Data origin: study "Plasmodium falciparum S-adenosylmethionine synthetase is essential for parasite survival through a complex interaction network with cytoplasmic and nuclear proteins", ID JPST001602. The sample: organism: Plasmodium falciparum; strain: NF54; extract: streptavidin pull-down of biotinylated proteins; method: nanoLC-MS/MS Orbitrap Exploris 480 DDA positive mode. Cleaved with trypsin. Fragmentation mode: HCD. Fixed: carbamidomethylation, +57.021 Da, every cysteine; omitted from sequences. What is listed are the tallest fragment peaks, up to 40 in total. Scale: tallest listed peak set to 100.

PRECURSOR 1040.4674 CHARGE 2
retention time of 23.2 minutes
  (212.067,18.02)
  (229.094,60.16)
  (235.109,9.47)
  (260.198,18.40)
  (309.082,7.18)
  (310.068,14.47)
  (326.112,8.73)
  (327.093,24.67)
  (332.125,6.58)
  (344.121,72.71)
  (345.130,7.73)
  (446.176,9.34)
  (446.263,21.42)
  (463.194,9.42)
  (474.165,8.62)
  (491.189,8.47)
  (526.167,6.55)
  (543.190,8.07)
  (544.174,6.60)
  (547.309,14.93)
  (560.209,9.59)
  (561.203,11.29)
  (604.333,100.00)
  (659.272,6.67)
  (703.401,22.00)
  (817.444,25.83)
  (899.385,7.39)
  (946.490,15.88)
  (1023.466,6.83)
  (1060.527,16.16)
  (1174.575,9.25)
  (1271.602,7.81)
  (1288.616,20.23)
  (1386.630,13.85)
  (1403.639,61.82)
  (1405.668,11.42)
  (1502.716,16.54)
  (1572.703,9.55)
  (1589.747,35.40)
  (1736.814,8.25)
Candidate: NNDFSVDNNNENVGTGEIK 99%
Theoretical neutral mass: 2078.9141 Da
Mass error: +3.0 ppm
Explained intensity: 84%
Cleavages seen: 15 of 18
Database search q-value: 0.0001
Identified fragments: 260.198 is y2, 446.263 is y4, 547.309 is y5, 604.333 is y6, 703.401 is y7, 817.444 is y8, 946.490 is y9, 1060.527 is y10, 1174.575 is y11, 1288.616 is y12, 1403.639 is y13, 1502.716 is y14, 1589.747 is y15, 1736.814 is y16, 229.094 is b2, 344.121 is b3, 491.189 is b4, 1271.602 is y12-NH3, 1386.630 is y13-NH3, 212.067 is b2-NH3, 326.112 is b3-H2O, 327.093 is b3-NH3, 474.165 is b4-NH3, 560.209 is b5-H2O, 463.194 is a4, 235.109 is internal-FS